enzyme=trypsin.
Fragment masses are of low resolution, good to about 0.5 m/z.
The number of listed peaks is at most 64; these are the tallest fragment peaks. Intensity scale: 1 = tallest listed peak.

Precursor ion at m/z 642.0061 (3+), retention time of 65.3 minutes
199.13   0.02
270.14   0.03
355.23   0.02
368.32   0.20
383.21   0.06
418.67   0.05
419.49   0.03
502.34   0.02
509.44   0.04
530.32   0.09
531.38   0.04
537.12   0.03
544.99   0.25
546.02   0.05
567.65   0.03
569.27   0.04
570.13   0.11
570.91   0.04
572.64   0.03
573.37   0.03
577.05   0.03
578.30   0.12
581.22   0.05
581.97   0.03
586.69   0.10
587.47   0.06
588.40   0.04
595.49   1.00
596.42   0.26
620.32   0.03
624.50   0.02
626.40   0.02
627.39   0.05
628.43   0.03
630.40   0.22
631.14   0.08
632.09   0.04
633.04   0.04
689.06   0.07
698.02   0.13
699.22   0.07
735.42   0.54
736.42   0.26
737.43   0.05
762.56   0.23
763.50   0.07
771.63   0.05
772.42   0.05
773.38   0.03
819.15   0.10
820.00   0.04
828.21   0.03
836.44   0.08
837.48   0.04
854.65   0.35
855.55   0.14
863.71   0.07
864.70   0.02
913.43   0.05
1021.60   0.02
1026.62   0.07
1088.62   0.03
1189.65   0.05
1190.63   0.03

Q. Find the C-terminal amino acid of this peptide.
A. Lysine, written K.

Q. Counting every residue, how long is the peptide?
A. Residues: 18.

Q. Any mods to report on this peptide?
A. Nope.

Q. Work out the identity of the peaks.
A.
735.42: y7
368.32: y7++
836.44: y8 +T
1021.60: y10 +NA
577.05: y11++ +M
698.02: y13++ +NQ
863.71: y16++ +ALF
199.13: b2 +VV
270.14: b3 +A
383.21: b4 +L
530.32: b5 +F
509.44: b9++
1088.62: b10 +A
544.99: b10++
1189.65: b11 +T
595.49: b11++
620.32: y6-H2O
762.56: y14-H2O++
819.15: y15-H2O++
854.65: y16-H2O++
626.40: b6-H2O
627.39: b6-NH3
586.69: b11-H2O++ or b11-NH3++
531.38: b5 isotope
736.42: y7 isotope
837.48: y8 isotope
1190.63: b11 isotope

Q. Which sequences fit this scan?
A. VVALFNQMNATPTFGSVK
How sure: near certain